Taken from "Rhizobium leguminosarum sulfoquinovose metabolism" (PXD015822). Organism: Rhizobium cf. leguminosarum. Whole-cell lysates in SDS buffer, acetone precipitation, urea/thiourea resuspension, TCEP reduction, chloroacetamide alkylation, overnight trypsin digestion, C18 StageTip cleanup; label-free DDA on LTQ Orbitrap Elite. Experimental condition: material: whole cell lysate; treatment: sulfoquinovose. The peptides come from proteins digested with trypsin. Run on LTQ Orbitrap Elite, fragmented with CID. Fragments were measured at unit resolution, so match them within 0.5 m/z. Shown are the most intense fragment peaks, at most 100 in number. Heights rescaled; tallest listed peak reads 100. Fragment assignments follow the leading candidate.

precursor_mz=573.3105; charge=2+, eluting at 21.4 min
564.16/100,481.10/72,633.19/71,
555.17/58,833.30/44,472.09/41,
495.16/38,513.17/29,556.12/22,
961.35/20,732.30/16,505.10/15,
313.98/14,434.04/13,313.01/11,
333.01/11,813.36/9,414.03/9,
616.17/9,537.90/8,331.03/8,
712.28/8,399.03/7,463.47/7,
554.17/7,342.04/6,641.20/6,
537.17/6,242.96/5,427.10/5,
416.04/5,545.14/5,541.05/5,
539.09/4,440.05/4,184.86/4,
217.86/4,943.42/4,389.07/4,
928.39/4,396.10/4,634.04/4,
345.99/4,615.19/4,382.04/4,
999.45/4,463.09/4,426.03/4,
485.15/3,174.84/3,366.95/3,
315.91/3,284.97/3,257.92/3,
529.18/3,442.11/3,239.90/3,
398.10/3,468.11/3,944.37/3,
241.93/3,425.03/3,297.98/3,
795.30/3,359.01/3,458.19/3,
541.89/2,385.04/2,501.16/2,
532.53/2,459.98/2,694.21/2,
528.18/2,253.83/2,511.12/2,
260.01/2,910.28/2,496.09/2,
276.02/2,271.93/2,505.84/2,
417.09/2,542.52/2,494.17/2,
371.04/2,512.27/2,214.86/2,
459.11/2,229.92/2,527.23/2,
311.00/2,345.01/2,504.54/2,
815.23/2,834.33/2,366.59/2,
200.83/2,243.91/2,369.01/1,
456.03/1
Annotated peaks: 333.01 y3 +DAK | 434.04 y4 +T | 505.10 y5 +A | 633.19 y6 +Q | 732.30 y7 +V | 833.30 y8 +T | 961.35 y9 +Q | 481.10 y9²⁺ | 313.01 b3 +AIQ | 414.03 b4 +T | 513.17 b5 +V | 641.20 b6 +Q | 712.28 b7 +A | 813.36 b8 +T | 928.39 b9 +D | 999.45 b10 +A | 416.04 y4-H2O | 615.19 y6-H2O | 616.17 y6-NH3 | 943.42 y9-H2O | 472.09 y9-H2O²⁺ | 396.10 b4-H2O | 495.16 b5-H2O | 694.21 b7-H2O | 795.30 b8-H2O | 910.28 b9-H2O | 284.97 a3 | 485.15 a5 | 564.16 parent-H2O²⁺ | 634.04 y6 13C | 834.33 y8 13C
Assignment: AIQTVQATDAK (99%)
Formula: C48H84N14O18
Precursor mass error: -2.1 ppm
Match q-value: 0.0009
Neutral mass: 1144.606 Da
Order not shown by the fragments: A1-I2